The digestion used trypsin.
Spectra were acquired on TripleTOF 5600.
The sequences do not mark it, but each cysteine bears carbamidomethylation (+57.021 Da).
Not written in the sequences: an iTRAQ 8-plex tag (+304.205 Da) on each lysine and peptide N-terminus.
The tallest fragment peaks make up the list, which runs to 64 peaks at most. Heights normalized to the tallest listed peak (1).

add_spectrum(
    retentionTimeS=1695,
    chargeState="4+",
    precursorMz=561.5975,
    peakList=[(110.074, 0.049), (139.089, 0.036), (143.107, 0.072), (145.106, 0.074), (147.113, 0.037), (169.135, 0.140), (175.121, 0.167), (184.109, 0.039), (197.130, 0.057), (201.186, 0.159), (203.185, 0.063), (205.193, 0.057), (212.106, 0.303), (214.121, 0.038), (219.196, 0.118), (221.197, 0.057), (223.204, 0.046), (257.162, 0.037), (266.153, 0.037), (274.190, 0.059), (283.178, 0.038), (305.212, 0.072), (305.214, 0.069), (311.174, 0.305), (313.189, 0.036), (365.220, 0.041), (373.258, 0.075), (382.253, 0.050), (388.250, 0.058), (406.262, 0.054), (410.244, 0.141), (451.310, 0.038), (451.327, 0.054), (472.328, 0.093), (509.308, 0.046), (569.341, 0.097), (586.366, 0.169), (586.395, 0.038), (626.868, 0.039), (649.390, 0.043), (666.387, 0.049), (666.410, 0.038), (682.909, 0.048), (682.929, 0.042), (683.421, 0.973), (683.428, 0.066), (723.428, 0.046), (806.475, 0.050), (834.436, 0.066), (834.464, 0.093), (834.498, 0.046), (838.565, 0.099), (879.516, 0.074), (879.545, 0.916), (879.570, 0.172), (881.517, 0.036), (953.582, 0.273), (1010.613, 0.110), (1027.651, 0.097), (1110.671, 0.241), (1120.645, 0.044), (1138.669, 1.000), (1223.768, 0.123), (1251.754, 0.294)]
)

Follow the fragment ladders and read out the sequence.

Taking the precursor at m/z 561.5975 with its charge of 4+, we get a neutral mass of 2242.361 Da.

Beginning at water plus a proton (19.018), read the y ions from the C-terminus:
y1 175.121: +156.103 = R
y2 274.190: +99.069 = V
y3 373.258: +99.068 = V
y4 472.328: +99.070 = V
y5 586.366: +114.038 = N
y6 683.421: +97.055 = P
y8 879.545: +196.124 = a mass that would fit P + V
The whole peptide (MH+) lies 1363.82 above the last y ion, matching a stretch of undetermined residues

b ions: N-terminus first, starting mass one proton (1.007):
b1 406.262: +405.255 = T with the terminal +304.21
b2 838.565: +432.303 = K(+304.21)
b3 953.582: +115.017 = D
b4 1010.613: +57.031 = G
b5 1138.669: +128.056 = Q
b6 1251.754: +113.085 = L/I

b 1251.754 plus y 879.545 differs from the neutral mass plus two protons by 113.08 = L/I

Together the steps give TKDGQLL{196.124}PNVVVR, with each open stretch written as its mass. I and L are not distinguished.

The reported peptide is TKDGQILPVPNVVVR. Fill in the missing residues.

196.124: PV, 196.121 by calculation
The whole peptide comes to 2242.362 Da, against 2242.361 measured.

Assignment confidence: confident
Identified fragments:
169.135 internal-PV-CO
175.121 y1
184.109 internal-PN-CO
197.130 internal-PV
212.106 internal-PN
214.121 internal-NV
257.162 y2-NH3
274.190 y2
305.214 cleaved tag
311.174 internal-VPN
313.189 internal-NVV
373.258 y3
406.262 b1
410.244 internal-VPNV
472.328 y4
509.308 internal-PNVVV
569.341 y5-NH3
586.366 y5
666.387 y6-NH3
682.929 b7^2
683.421 y6
683.428 b7^2 M+1
838.565 b2
879.545 y8
953.582 b3
1010.613 b4
1110.671 a5
1120.645 b5-H2O
1138.669 b5
1223.768 a6
1251.754 b6